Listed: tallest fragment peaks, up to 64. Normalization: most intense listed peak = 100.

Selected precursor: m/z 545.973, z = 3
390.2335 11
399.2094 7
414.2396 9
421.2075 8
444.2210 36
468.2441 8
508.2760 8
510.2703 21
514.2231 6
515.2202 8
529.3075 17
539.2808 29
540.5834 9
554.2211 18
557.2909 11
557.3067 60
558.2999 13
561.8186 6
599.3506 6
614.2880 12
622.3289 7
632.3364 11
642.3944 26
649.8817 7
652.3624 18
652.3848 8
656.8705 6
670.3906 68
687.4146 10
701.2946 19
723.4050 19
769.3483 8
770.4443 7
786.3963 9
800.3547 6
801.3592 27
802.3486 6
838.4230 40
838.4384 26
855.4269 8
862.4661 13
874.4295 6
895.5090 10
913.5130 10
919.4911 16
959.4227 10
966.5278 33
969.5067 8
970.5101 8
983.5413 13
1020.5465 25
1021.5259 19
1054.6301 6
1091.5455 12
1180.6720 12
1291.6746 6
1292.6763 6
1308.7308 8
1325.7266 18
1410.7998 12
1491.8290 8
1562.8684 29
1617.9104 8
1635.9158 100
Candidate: RSAELLKDALTQYK
Est. probability: 0.99
Modified residues: none
Calculated mass: 1634.8992 Da
Explained intensity: 44%
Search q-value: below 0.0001
Observed mass: 1634.897 Da
Order taken from the database: R1-E4, K7-D8, T11-K14
Marked peaks: 421.2075 -> y3-NH3 | 444.2210 -> b4 | 529.3075 -> a5 | 539.2808 -> y4 | 557.3067 -> b5 | 642.3944 -> a6 | 652.3624 -> y5 | 652.3848 -> b6-H2O | 670.3906 -> b6 | 723.4050 -> y6 | 895.5090 -> b8-H2O | 913.5130 -> b8 | 966.5278 -> y8 | 1180.6720 -> b11-H2O | 1308.7308 -> b12-H2O | 1635.9158 -> precursor

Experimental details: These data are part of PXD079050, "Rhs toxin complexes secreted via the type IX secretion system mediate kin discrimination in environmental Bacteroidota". The sample originates from Chryseobacterium nematophagum. Sample details: material: culture supernatant (secreted proteins); time: overnight culture; extract: TCA precipitation. Digestion was done with trypsin. Acquired on timsTOF HT.